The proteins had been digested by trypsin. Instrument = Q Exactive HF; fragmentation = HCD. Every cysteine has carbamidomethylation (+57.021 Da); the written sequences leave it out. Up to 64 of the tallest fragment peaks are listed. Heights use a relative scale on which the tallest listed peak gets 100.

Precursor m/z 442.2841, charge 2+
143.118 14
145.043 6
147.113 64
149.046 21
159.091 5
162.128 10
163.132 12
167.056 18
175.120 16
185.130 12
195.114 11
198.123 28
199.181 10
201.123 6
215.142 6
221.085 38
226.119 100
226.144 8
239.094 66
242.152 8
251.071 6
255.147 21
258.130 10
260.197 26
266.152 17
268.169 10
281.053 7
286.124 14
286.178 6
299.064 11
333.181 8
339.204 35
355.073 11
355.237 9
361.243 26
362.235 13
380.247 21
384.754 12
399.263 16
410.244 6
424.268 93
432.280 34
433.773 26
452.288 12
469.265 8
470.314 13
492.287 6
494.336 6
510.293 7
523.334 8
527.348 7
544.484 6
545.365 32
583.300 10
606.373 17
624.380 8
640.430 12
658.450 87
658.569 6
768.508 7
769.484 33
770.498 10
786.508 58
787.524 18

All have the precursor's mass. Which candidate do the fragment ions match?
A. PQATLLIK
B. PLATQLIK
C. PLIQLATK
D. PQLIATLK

Answer: D
Matched b and y ions stand at 6 for A, 4 for B, 4 for C and 10 for D.

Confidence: 99%
Fragment assignments:
m/z 147.113: y1
m/z 185.130: int(IA)
m/z 198.123: a2
m/z 226.119: b2
m/z 242.152: int(QL)
m/z 260.197: y2
m/z 286.178: int(IAT)
m/z 339.204: b3
m/z 355.237: int(QLI)
m/z 361.243: y3
m/z 384.754: y7-H2O++
m/z 399.263: int(LIAT)
m/z 432.280: y4
m/z 433.773: p-NH3++
m/z 452.288: b4
m/z 527.348: y5-H2O
m/z 545.365: y5
m/z 658.450: y6
m/z 768.508: y7-H2O
m/z 769.484: y7-NH3
m/z 786.508: y7